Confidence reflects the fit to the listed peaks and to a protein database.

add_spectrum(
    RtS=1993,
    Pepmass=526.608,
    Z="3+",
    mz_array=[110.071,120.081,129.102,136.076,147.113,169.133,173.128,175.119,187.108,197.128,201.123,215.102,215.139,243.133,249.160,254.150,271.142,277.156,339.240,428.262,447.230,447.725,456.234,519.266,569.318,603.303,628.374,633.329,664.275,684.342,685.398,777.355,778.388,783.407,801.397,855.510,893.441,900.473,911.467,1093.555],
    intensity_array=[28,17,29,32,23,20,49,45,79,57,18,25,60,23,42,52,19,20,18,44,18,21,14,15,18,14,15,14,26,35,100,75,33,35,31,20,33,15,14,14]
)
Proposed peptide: ELLESLDTEC[Carbamidomethyl]IKK (90%)
Modified residues: carbamidomethylation on C10
Formula: C67H116N16O25S
Calculated monoisotopic mass: 1576.8018 Da
Explained intensity: 14%
Cleavages seen: 4 of 12
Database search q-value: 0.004
Measured neutral mass: 1576.802 Da
Order taken from the database: E1-L2, L3-E4, S5-L6, D7-K12
Fragment assignments: 129.102 y1-H2O; 147.113 y1; 215.139 a2; 243.133 b2; 893.441 y7; 1093.555 y9

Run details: Organism of origin: Bos taurus. Conditions of this sample: strain: Holstein; material: rumen epithelium. The proteins were cleaved with trypsin. These are HCD spectra acquired on Q Exactive HF.